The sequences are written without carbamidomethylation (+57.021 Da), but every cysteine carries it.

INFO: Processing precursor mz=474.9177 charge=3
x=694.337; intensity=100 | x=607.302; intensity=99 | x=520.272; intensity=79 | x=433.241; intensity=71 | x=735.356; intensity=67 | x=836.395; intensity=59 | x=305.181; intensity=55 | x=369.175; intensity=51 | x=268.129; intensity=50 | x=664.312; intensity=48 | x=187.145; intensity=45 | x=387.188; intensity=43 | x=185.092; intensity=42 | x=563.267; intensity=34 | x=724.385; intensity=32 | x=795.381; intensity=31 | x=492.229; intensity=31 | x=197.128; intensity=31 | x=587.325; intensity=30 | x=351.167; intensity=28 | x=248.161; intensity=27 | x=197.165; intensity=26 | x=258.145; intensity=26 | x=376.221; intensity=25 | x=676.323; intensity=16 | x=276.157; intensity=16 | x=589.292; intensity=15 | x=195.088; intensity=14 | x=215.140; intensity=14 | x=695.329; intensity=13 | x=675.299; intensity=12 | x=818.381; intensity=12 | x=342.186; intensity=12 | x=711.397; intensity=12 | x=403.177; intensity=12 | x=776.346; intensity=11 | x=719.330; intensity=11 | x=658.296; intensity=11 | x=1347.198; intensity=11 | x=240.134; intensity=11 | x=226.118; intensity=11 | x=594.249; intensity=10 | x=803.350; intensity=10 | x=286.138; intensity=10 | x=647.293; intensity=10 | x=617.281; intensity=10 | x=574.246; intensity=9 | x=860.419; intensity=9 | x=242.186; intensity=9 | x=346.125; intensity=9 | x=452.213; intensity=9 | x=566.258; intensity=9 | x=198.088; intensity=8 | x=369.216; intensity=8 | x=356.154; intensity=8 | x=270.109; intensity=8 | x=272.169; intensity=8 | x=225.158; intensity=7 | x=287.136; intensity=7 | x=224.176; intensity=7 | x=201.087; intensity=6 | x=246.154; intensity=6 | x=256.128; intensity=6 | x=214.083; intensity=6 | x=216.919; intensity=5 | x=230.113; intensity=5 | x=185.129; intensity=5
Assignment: KLPSTTTSSSGAGTK - 0.99
Elemental formula: C58H103N17O24; Mass error: -3.5 ppm; Matched intensity: 43%; Bonds covered: 9 of 14; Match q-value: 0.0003; Protein: Uncharacterized protein (LMXM_27_2360, E9AZE5); Species: Leishmania mexicana
Identified fragments:
248.16,y2 +TK
305.18,y3 +G
376.22,y4 +A
433.24,y5 +G
520.27,y6 +S
607.30,y7 +S
694.34,y8 +S
795.38,y9 +T
242.19,b2 +KL
589.29,y7-H2O
676.32,y8-H2O
224.18,b2-H2O
225.16,b2-NH3
711.40,b7-H2O
230.11,AGT internal
268.13,PST-H2O internal
286.14,PST internal
287.14,GAGT internal
387.19,PSTT internal

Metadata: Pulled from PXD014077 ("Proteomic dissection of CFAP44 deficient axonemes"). The sample originates from Leishmania mexicana MHOM/GT/2001/U1103. Experimental condition: strain: MHOM/GT/2001/U1103 Cas9 T7; material: flagellar skeletons (axonemes) of promastigotes; genotype: parental (Cas9 T7); extract: detergent- and salt-insoluble flagellar skeleton fraction. Proteins were proteolysed with trypsin. The fragmentation method was HCD, and the measurements were made on Q Exactive.